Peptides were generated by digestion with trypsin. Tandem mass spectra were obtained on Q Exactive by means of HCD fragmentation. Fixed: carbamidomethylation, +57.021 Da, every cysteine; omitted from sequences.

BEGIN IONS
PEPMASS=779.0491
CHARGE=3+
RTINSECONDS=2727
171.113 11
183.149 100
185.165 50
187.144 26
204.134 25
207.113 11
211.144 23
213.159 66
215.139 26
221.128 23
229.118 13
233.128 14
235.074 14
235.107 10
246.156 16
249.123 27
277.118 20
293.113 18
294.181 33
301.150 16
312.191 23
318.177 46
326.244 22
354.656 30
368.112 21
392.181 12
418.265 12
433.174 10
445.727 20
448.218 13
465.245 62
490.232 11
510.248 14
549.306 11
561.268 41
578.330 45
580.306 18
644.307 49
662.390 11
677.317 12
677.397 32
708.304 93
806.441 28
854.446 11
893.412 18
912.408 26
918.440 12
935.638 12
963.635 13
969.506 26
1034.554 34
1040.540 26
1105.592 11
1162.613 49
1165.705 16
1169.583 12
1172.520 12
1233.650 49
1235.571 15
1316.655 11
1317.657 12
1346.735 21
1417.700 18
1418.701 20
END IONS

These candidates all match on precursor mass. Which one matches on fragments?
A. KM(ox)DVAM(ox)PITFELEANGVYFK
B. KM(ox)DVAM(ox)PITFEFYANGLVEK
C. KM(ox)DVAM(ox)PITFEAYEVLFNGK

Best fit: C
Number of matched b and y ions: 11 for A, 10 for B and 18 for C.

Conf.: 99%
Ion assignments: 204.134 y(2) | 318.177 y(3) | 465.245 y(4) | 233.128 y(4)(2+) | 578.330 y(5) | 677.397 y(6) | 806.441 y(7) | 969.506 y(8) | 1040.540 y(9) | 1169.583 y(10) | 1316.655 y(11) | 1417.700 y(12) | 490.232 b(4) | 561.268 b(5) | 708.304 b(6) | 354.656 b(6)(2+) | 918.440 b(8) | 510.248 b(9)(2+) | 301.150 y(3)-NH3 | 448.218 y(4)-NH3 | 644.307 b(6)-CH4SO | 854.446 b(8)-CH4SO | 294.181 PIT-H2O internal | 312.191 PIT internal | 392.181 YEV internal | 433.174 M(ox)DVA internal | 1317.657 y(11) 13C | 1418.701 y(12) 13C